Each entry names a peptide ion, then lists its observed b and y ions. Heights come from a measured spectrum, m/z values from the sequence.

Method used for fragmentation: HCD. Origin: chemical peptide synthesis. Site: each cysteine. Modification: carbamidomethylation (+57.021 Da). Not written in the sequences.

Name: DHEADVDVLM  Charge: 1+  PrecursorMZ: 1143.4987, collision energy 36
253.093 100 b2
263.142 2 y2
382.136 95 b3
453.173 42 b4
568.200 86 b5
667.268 41 b6
782.295 86 b7
881.364 29 b8
994.448 7 b9
1028.472 1 y9

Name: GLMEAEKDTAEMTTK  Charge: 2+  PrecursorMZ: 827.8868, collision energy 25
147.113 21 y1
171.113 9 b2
248.160 38 y2
302.153 15 b3
349.208 33 y3
431.196 21 b4
480.249 33 y4
502.233 16 b5
609.291 15 y5
612.792 21 y11^2+
631.276 24 b6
677.314 36 y12^2+
680.328 14 y6
704.310 6 b13^2+
742.834 100 y13^2+
759.371 7 b7
781.376 30 y7
799.376 14 y14^2+
874.398 22 b8
896.403 53 y8
975.445 8 b9
1024.498 61 y9
1046.482 8 b10
1153.541 55 y10
1175.525 31 b11
1224.578 40 y11
1306.565 22 b12
1353.620 26 y12
1407.613 16 b13
1484.661 5 y13
1508.661 10 b14

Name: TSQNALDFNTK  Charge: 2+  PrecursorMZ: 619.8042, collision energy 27
147.113 8 y1
189.087 31 b2
248.160 15 y2
317.146 8 b3
362.203 22 y3
369.195 1 y6^2+
404.714 2 y7^2+
431.188 14 b4
461.735 1 y8^2+
502.226 29 b5
509.272 49 y4
525.764 40 y9^2+
569.280 12 y10^2+
615.310 5 b6
624.299 90 y5
730.337 3 b7
737.383 100 y6
808.420 63 y7
877.405 1 b8
922.463 98 y8
991.448 1 b9
1050.521 21 y9
1092.496 1 b10
1137.553 4 y10

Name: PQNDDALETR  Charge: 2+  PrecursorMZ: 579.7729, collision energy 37
175.119 53 y1
226.119 67 b2
276.167 59 y2
405.209 25 y3
518.293 21 y4
589.330 74 y5
704.357 41 y6
819.384 25 y7
933.427 100 y8
1061.486 39 y9

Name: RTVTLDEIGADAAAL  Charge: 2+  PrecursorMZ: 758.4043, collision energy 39
132.102 12 y1
203.139 13 y2
258.156 1 b2
274.176 1 y3
357.224 6 b3
408.217 8 b7^2+
458.272 7 b4
464.759 4 b8^2+
493.269 10 b9^2+
528.788 1 b10^2+
571.356 14 b5
586.301 1 b11^2+
686.383 45 b6
815.426 100 b7
928.510 23 b8
985.531 17 b9
1056.568 4 b10
1171.595 31 b11
1242.632 5 b12
1313.670 3 b13

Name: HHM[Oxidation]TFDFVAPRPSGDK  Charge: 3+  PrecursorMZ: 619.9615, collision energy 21
147.113 18 y1
275.125 36 b2
414.222 15 y8^2+
466.690 20 b7^2+
516.224 30 b8^2+
537.291 100 y10^2+
551.742 17 b9^2+
756.400 24 y7
785.304 44 b6
792.380 82 y14^2+
827.437 21 y8
856.386 54 b15^2+
860.909 41 y15^2+
932.372 17 b7

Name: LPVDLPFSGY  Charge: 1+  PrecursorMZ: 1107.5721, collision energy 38
182.081 11 y1
211.144 28 b2
239.103 9 y2
310.213 7 b3
326.135 9 y3
425.239 100 b4
473.203 5 y4
538.324 7 b5
570.256 20 y5
635.376 1 b6
683.340 2 y6

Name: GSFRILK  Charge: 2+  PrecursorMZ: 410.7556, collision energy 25
145.061 7 b2
147.113 46 y1
224.619 2 b4^2+
260.197 11 y2
281.161 4 b5^2+
337.703 4 b6^2+
338.729 11 y5^2+
373.281 2 y3
382.245 21 y6^2+
448.230 18 b4
529.382 7 y4
561.314 40 b5
674.398 100 b6
676.450 23 y5
763.482 1 y6

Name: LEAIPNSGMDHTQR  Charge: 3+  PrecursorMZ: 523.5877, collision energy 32
175.119 7 y1
243.134 42 b2
314.171 36 b3
404.225 5 y3
466.206 5 y8^2+
541.284 13 y4
571.754 100 y10^2+
628.296 3 y11^2+
656.311 11 y5
787.352 3 y6
844.373 11 y7
931.405 22 y8
1045.448 13 y9
1142.501 19 y10

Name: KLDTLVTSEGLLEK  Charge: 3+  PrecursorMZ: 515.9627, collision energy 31
147.113 19 y1
276.155 16 y2
335.710 2 b6^2+
357.213 13 b3
386.234 11 b7^2+
389.239 20 y3
438.737 4 y8^2+
458.261 15 b4
502.324 8 y4
559.345 59 y5
571.345 100 b5
670.413 58 b6
688.388 35 y6
700.388 4 b13^2+
771.461 4 b7
775.420 78 y7
876.467 80 y8
975.536 4 y9
1044.557 4 b10